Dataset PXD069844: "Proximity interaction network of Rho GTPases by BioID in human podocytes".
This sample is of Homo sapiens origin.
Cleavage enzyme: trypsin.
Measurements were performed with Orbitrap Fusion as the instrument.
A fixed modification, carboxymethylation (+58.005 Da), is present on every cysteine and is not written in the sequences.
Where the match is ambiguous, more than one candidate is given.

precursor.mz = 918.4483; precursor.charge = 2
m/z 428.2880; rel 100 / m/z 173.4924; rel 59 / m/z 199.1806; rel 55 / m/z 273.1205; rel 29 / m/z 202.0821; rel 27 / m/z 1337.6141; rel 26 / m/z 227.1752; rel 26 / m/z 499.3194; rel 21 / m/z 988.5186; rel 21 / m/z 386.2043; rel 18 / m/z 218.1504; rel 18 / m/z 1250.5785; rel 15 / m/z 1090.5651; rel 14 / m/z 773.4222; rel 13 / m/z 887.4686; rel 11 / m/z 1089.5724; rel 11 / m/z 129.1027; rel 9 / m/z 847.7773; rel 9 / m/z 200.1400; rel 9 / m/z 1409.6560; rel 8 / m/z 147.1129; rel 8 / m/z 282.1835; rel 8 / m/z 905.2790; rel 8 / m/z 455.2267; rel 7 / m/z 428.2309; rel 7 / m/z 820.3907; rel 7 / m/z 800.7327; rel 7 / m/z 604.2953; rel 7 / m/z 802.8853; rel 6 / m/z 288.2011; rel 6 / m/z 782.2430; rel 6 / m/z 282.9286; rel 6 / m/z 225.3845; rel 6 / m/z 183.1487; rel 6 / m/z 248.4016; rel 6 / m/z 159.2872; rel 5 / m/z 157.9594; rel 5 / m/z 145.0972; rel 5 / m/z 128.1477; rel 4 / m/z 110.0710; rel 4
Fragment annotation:
ion	m/z
y1	147.1129
y2	218.1504
y4	428.2880
y5	499.3194
y7	773.4222
y8	887.4686
y9	988.5186
y10	1089.5724
y11	1250.5785
y12	1337.6141
b2	227.1752
y1-H2O	129.1027
y2-H2O	200.1400
a2	199.1806
internal-SN	202.0821
internal-SNA	273.1205
internal-LAP	282.1835
internal-ISNA	386.2043
Interpretation: IISNASCTTNCLAPLAK
Probability correct: 0.99
Modifications: only the fixed ones; Formula: C76H130N20O28S2; Monoisotopic mass: 1834.8805 Da; Precursor mass error: +0.9 ppm; Intensity explained: 68%; Protein: Glyceraldehyde-3-phosphate dehydrogenase (GAPDH, P04406); Protein's organism: Homo sapiens; Observed mass: 1834.882 Da; Stretches of unproven order: S3-A5, C11-L12, P14-L15